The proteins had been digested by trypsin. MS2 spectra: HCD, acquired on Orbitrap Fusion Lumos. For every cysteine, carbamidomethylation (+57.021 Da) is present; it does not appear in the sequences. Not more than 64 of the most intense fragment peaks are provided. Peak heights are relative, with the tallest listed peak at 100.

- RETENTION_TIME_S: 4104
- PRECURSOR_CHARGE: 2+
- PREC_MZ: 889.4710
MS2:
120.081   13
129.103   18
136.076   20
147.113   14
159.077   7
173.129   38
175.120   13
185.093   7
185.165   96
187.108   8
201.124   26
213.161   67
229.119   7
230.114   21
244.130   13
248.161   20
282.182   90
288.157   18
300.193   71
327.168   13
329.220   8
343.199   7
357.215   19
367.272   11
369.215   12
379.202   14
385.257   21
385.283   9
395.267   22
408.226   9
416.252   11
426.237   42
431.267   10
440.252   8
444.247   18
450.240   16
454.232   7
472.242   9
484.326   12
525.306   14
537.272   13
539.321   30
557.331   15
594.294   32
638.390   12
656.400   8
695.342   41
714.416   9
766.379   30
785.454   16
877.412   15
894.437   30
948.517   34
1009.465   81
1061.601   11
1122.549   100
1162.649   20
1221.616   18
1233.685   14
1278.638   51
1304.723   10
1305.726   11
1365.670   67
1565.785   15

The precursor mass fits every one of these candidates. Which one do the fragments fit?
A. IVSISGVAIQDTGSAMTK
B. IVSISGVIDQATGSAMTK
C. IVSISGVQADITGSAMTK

B = IVSISGVIDQATGSAMTK. b and y ions matched: 16 for A, 19 for B and 16 for C.

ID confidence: 0.99
Peak identities: 129.103 y_1-H2O; 147.113 y_1; 173.129 SI-CO internal; 185.165 a_2; 187.108 VS internal; 201.124 SI internal; 213.161 b_2; 229.119 ID internal; 244.130 SGV internal; 248.161 y_2; 282.182 b_3-H2O; 288.157 SIS internal; 300.193 b_3; 357.215 ISGV internal; 379.202 y_3; 395.267 b_4-H2O; 450.240 y_4; 537.272 y_5; 539.321 b_6-H2O; 557.331 b_6; 594.294 y_6; 638.390 b_7-H2O; 656.400 b_7; 695.342 y_7; 766.379 y_8; 877.412 y_9-NH3; 894.437 y_9; 1009.465 y_10; 1122.549 y_11; 1221.616 y_12; 1278.638 y_13; 1365.670 y_14; 1565.785 y_16
Probable co-eluting peptide: SAALEAATLYATEVPLR/2 at m/z 888.48, with 159.077 b_2; 175.120 y_1; 230.114 b_3; 343.199 b_4; 385.257 y_3; 472.242 b_5; 484.326 y_4; 714.416 y_6; 785.454 y_7; 948.517 y_8; 1061.601 y_9; 1162.649 y_10; 1233.685 y_11; 1304.723 y_12